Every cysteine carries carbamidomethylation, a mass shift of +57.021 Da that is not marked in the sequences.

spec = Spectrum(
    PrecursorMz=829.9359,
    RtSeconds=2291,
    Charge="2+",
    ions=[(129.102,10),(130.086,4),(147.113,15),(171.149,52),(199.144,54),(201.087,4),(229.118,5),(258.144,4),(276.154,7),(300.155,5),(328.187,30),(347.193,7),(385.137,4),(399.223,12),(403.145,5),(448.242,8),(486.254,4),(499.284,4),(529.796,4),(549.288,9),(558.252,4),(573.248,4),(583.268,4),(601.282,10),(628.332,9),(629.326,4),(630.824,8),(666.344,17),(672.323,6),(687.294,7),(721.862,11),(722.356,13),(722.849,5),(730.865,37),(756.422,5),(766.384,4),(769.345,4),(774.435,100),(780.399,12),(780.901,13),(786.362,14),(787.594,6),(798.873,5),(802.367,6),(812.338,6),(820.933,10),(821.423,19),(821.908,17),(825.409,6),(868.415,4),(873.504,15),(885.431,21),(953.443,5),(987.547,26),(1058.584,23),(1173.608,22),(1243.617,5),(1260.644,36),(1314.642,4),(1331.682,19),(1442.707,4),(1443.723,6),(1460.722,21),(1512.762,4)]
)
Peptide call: VVEASDANVPKTTAEK
Conf.: secure
Not ruled out: none
Modified residues: none; Formula: C70H119N19O27; Precursor mass error: +3.0 ppm; Cleavages seen: 14 of 15; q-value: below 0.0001
What each peak is:
774.435  y7
199.144  b2
171.149  a2
730.865  y14^2
1260.644  y12
328.187  b3
987.547  y9
1058.584  y10
1173.608  y11
885.431  b9
1460.722  y14
821.423  precursor-17^2
1331.682  y13
666.344  y13^2
873.504  y8
147.113  y1
786.362  b8
780.901  y15^2 isotope
722.356  y14-17^2
780.399  y15^2
399.223  b4
721.862  y14-18^2
820.933  precursor-18^2
129.102  y1-18
601.282  b6
628.332  PKTTAE internal
549.288  y5
630.824  y12^2
448.242  y4
347.193  y3
276.154  y2
672.323  b7
229.118  VE internal
1243.617  y12-17
756.422  y7-18
300.155  VEA internal
403.145  EASD internal
130.086  y1-17
1512.762  b15
1442.707  y14-18
258.144  y2-18
1314.642  y13-17
583.268  b6-18
529.796  y10^2
486.254  b5
201.087  EA internal
499.284  PKTTA internal

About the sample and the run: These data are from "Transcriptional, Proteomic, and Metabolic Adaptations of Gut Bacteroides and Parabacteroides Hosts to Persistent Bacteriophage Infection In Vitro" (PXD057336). The digest was prepared with trypsin. Spectra were acquired by HCD fragmentation; the instrument was Orbitrap Exploris 480.